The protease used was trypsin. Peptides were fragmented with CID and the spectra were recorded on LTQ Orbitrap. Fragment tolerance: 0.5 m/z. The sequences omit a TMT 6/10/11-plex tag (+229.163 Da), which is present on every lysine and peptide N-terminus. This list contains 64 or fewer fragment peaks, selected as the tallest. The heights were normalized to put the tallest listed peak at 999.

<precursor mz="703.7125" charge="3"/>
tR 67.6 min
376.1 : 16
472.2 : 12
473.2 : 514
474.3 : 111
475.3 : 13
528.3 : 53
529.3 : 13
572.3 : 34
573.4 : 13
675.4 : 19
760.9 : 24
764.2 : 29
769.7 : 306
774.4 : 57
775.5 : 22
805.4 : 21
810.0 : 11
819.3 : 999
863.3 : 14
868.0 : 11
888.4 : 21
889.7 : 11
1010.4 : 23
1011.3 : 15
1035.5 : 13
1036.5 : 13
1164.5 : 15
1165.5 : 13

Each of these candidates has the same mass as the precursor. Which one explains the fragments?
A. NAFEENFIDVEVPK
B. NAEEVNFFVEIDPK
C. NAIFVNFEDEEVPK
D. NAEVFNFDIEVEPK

The answer is C. Matching b and y ions: 4 for A, 2 for B, 9 for C and 4 for D.

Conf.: 99%
Peak annotations:
473.2: y2
572.3: y3
528.3: b3
675.4: b4
774.4: b5
888.4: b6
1035.5: b7
1164.5: b8
769.7: b11++
819.3: b12++
474.3: y2 isotope
529.3: b3 isotope
573.4: y3 isotope
775.5: b5 isotope
1165.5: b8 isotope